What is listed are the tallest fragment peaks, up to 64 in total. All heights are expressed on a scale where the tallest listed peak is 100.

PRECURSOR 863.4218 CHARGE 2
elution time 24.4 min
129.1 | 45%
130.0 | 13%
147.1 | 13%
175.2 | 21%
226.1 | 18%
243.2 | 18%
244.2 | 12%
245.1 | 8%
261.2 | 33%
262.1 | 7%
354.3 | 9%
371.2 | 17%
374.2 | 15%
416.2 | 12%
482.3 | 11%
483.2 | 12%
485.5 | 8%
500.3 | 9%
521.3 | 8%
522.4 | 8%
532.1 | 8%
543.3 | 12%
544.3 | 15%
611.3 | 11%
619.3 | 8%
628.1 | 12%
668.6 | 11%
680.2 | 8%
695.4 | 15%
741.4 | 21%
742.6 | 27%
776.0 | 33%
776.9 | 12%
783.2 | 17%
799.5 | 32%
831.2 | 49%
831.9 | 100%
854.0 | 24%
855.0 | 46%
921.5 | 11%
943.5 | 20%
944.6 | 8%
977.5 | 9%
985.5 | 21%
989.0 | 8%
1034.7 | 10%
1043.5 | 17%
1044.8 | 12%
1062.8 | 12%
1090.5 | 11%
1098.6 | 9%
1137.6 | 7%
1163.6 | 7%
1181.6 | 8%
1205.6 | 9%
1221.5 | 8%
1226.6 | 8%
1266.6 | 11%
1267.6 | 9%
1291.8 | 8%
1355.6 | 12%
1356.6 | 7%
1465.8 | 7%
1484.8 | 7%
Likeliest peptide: KNKEQLSDMMM(+15.99)INK
How sure: 55%
Lower-ranked matches: KNKEQLSDM(+15.99)MMINK, 35%; KNKEQLSDMM(+15.99)MINK, 10%
Protein's organism: Homo sapiens
Matched peaks, assuming the first: 129.1 -> y1-H2O, 147.1 -> y1, 226.1 -> b2-NH3, 243.2 -> b2, 261.2 -> y2, 354.3 -> b3-NH3, 371.2 -> b3, 374.2 -> y3, 482.3 -> b4-H2O, 483.2 -> b4-NH3, 500.3 -> b4, 521.3 -> y4, 611.3 -> b5-NH3, 628.1 -> b5, 741.4 -> b6, 742.6 -> y12^2, 783.2 -> y6, 799.5 -> y13^2, 943.5 -> b8, 944.6 -> b8 iso1, 985.5 -> y8, 1098.6 -> y9, 1205.6 -> b10, 1226.6 -> y10, 1355.6 -> y11, 1356.6 -> y11 iso1

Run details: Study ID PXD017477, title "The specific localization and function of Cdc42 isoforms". The analysed material came from Homo sapiens. The study asks whether the two splice isoforms of CDC42, the ubiquitous (CDC42u) and the brain isoform (CDC42b), bind different partners. GFP-tagged constitutively active forms of each isoform, and a GFP-only control, were expressed in HEK cells and pulled down with GFP-Trap beads. Co-precipitated proteins were identified by LC-MS/MS with 4 replicates per condition. The sample: strain: HEK; material: cell lysate; extract: GFP-Trap immunoprecipitation, on-bead trypsin/LysC digest; time: 2 days after transfection. Digestion was done with trypsin. Mass spectrometer: Orbitrap Fusion. Fragmentation method: HCD. The fragment scans are low resolution (about ±0.5 m/z).